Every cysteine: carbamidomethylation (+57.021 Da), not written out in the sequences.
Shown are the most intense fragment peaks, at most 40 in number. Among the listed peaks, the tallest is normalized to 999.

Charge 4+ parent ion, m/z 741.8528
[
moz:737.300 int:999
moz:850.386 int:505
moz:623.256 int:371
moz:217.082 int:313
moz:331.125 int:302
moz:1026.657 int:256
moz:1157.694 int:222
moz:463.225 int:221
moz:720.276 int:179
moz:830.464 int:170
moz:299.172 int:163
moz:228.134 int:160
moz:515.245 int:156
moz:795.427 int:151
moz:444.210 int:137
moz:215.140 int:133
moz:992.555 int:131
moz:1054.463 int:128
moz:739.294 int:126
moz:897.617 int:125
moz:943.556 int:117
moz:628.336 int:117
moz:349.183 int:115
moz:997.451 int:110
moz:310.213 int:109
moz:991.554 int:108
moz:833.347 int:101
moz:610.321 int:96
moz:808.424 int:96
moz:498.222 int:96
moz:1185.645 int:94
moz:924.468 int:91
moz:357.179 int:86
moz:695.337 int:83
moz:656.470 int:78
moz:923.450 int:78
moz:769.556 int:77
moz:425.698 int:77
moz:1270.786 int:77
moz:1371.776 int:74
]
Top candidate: SENLALIEEVTHVLDCSGFLNCNSSR, 0.90
Chemical formula: C123H198N36O45S2; Mass error: +2.3 ppm; Explained intensity: 62%; Cleavages seen: 11 of 25; Precursor neutral mass: 2963.382 Da
Fragment ions: 217.082 [b2] | 228.134 [internal NL] | 299.172 [internal NLA] | 331.125 [b3] | 349.183 [y3] | 357.179 [internal ENL] | 425.698 [y7++] | 444.210 [b4] | 463.225 [y4] | 498.222 [b5-NH3] | 515.245 [b5] | 610.321 [b6-H2O] | 623.256 [y5] | 628.336 [b6] | 720.276 [y6-NH3] | 737.300 [y6] | 850.386 [y7] | 997.451 [y8]

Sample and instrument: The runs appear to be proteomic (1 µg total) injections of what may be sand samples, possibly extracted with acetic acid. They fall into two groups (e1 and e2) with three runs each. Cleaved with trypsin. Acquired with HCD fragmentation.